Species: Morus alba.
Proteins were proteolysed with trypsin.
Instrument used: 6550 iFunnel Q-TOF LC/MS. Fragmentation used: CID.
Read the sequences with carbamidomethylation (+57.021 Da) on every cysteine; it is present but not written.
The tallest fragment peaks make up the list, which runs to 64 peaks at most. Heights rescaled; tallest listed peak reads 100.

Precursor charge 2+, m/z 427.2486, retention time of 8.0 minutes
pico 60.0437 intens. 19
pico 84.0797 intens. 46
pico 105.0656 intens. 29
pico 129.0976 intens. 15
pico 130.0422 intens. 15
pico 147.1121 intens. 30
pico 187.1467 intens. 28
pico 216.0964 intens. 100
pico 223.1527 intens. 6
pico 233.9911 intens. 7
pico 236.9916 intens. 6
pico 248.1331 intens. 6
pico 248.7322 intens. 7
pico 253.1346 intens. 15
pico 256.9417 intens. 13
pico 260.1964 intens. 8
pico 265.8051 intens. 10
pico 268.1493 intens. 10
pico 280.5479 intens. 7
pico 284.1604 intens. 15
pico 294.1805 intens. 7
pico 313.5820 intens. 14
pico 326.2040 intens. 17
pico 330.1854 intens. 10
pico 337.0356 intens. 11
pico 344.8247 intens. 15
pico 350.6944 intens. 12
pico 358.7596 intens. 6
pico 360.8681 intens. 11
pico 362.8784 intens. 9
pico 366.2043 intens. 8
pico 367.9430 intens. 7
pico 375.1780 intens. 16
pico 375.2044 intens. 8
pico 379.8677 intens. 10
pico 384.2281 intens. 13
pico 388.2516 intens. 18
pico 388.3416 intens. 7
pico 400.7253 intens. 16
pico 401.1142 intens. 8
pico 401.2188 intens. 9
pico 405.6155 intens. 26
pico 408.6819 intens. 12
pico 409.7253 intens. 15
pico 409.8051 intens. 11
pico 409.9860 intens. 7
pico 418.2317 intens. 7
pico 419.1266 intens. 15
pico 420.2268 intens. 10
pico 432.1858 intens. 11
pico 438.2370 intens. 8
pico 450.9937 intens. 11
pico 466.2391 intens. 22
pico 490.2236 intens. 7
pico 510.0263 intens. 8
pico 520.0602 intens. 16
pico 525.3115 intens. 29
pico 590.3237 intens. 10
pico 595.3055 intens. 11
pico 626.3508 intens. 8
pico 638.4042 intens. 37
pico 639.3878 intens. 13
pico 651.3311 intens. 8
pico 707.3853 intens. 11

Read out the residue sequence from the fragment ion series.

Precursor at m/z 427.2486 and 2+, hence neutral mass 852.483 Da.

y ladder (C-terminus first), start = water + proton (19.018):
y1 147.1121: +128.0943 = K
y2 260.1964: +113.0843 = L/I
y3 388.2516: +128.0552 = Q
y4 525.3115: +137.0599 = H
y5 638.4042: +113.0927 = L/I
Remainder from the last y ion to MH+: 215.09 = possibly N + T, or Q + S

Reading from the N-terminal end, the b series starts at a proton (1.007):
b2 216.0964: +215.0891 = possibly N + T, or Q + S
b4 466.2391: +250.1427 = possibly H + L/I
b6 707.3853: +241.1462 = possibly L/I + Q
Whole peptide (MH+, less water) minus the last b ion: 128.09 = K

The steps fix [215.0891]LHQLK, where a mass stands for residues that they leave open. Any L could be I.

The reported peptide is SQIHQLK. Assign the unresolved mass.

215.0891 = SQ (calculated 215.091)
Whole peptide: calculated 852.482 Da, measured 852.483.

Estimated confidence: very high, 98%
Explained peaks:
216.0964 → b2+
84.0797 → K-NH3 immonium
638.4042 → y5+
147.1121 → y1+
525.3115 → y4+
466.2391 → b4+
60.0437 → a1+
388.2516 → y3+
707.3853 → b6+
260.1964 → y2+